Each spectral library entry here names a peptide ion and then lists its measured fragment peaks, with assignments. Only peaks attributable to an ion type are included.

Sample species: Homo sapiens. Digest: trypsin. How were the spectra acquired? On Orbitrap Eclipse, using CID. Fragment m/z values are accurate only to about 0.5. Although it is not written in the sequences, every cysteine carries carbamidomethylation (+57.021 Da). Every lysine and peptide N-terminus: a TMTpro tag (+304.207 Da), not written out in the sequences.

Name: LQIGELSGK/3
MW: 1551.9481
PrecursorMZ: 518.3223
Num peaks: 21
345.75 11 y4-18(2+)
354.75 10 y4(2+)
358.77 12 b4(2+)
418.37 3 b1
423.27 46 b5(2+)
451.34 44 y1
452.38 4 y1 iso1
479.82 98 b6(2+)
508.38 100 y2
509.36 7 y2 iso1
542.87 20 b8-18(2+)
546.34 16 b2
551.84 10 b8(2+)
577.38 5 y3-18
595.38 68 y3
596.33 3 y3 iso1
659.56 28 b3
708.56 3 y4
716.50 11 b4
845.59 67 b5
846.54 7 b5 iso1
How sure: 0.99

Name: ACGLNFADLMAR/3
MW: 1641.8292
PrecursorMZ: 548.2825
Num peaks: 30
175.20 2 y1
246.18 7 y2
353.74 17 b4(2+)
376.35 7 b1
377.26 20 y3
410.76 15 b5(2+)
412.24 10 y7(2+)
469.31 23 y8(2+)
484.32 100 b6(2+)
490.36 15 y4
519.78 32 b7(2+)
526.01 3 y9(2+)
577.35 13 b8(2+)
593.38 34 b3
605.38 56 y5
606.40 4 y5 iso1
633.93 21 b9(2+)
676.41 64 y6
677.38 4 y6 iso1
699.43 12 b10(2+)
706.43 30 b4
707.40 2 b4 iso1
734.93 5 b11(2+)
820.46 24 b5
823.48 22 y7
824.51 2 y7 iso1
920.46 3 y8-17
937.54 17 y8
938.55 2 y8 iso1
1153.65 3 b8
How sure: 0.99

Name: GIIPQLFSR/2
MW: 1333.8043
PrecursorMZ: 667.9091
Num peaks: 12
362.24 19 b1
409.49 9 y3
475.45 36 b2
588.46 100 b3
650.34 12 y5
658.86 33 parent-18(2+)
747.46 52 y6
813.49 28 b5
860.52 28 y7
926.60 30 b6
973.75 25 y8
1073.68 18 b7
How sure: 0.99

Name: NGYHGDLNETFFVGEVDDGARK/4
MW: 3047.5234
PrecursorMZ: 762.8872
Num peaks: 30
368.41 45 y4(2+)
388.67 14 b4(2+)
417.42 10 b5(2+)
425.97 31 y5(2+)
451.39 13 y1
474.73 70 b6(2+)
531.44 36 b7(2+)
588.57 63 b8(2+)
597.52 14 y8(2+)
611.41 14 a3
639.27 49 b3
640.34 10 b3 iso1
653.11 90 b9(2+)
675.60 61 y10(2+)
703.57 35 b10(2+)
735.53 14 y4
736.33 8 y4 iso1
749.19 74 y11(2+)
822.46 41 y12(2+)
850.80 45 b12(2+) or y5
873.34 100 y13(2+)
900.23 22 b13(2+)
928.73 19 b14(2+) or y14-18(2+)
937.48 19 y14(2+)
994.51 24 y15(2+)
1051.36 21 y16(2+)
1108.83 12 y17(2+)
1137.40 30 y18(2+)
1157.93 19 b18(2+)
1158.62 9 b8-17
How sure: 0.99